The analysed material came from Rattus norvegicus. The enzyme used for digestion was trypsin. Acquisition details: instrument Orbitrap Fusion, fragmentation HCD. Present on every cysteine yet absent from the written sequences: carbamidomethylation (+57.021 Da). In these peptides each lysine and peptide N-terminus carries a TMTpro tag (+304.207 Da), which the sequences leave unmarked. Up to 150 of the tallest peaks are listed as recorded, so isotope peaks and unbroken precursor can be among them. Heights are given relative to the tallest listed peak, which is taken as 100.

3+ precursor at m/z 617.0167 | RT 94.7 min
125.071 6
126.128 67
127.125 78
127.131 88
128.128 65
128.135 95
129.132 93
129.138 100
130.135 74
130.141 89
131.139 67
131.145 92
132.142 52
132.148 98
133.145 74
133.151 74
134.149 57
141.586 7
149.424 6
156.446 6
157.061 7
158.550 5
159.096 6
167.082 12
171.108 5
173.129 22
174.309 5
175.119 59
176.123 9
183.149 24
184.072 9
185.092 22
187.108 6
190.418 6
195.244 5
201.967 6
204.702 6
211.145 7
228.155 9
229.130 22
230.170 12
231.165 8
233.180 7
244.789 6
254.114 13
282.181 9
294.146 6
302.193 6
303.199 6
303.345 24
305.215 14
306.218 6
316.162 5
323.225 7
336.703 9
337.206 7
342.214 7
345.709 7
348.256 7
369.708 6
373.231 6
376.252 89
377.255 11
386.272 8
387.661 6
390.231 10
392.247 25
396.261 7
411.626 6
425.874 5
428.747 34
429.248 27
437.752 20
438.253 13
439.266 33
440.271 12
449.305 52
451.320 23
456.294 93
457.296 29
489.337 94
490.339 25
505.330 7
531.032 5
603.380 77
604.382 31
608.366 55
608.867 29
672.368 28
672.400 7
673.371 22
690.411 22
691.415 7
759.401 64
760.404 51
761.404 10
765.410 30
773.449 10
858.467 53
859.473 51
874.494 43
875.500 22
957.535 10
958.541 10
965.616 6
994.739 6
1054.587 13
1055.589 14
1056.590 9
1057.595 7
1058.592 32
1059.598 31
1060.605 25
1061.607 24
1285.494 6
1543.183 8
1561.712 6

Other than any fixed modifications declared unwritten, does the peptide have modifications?
No reportable modification.

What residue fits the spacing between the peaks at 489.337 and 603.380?
Taking the difference yields 114.043, in agreement with asparagine (N), residue mass 114.043.

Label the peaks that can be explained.
126.128 (reporter ion), 127.125 (reporter ion), 127.131 (reporter ion), 128.128 (reporter ion), 128.135 (reporter ion), 129.132 (reporter ion), 129.138 (reporter ion), 130.135 (reporter ion), 130.141 (reporter ion), 131.139 (reporter ion), 131.145 (reporter ion), 132.142 (reporter ion), 132.148 (reporter ion), 133.145 (reporter ion), 133.151 (reporter ion), 134.149 (reporter ion), 175.119 (y1), 176.123 (y1 13C), 183.149 (internal-PL-28), 187.108 (internal-VS), 211.145 (internal-PL), 229.130 (y2-17), 282.181 (internal-PLA), 305.215 (whole tag), 306.218 (whole tag 13C), 342.214 (y3-17), 348.256 (a1), 376.252 (b1), 377.255 (b1 13C), 439.266 (y4-17), 440.271 (y4-17 13C), 456.294 (y4), 457.296 (y4 13C), 489.337 (b2), 490.339 (b2 13C), 603.380 (b3), 604.382 (b3 13C), 672.368 (y6), 672.400 (b4-18), 673.371 (y6 13C), 690.411 (b4), 691.415 (b4 13C), 759.401 (y7), 760.404 (y7 13C), 761.404 (y7 13C2), 773.449 (b5-18), 858.467 (y8), 859.473 (y8 13C), 874.494 (b6-18), 875.500 (b6-18 13C), 957.535 (y9), 958.541 (y9 13C), 1058.592 (y10), 1059.598 (y10 13C), 1060.605 (y10 13C2), 1061.607 (y10 13C3)

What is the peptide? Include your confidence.
AINSTTVVSSEPLAR
Confidence in the match: 0.99

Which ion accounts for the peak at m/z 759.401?
Identity of m/z 759.401: y7 - the last 7 residues (SSEPLAR), charge 1+.

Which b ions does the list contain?
b1, b2, b3 and b4.

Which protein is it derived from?
GPRIN family member 3 (Gprin3, A0ABK0LZG4), residues 272 to 286.

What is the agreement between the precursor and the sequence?
Calculated m/z: 617.0165; error: +0.3 ppm.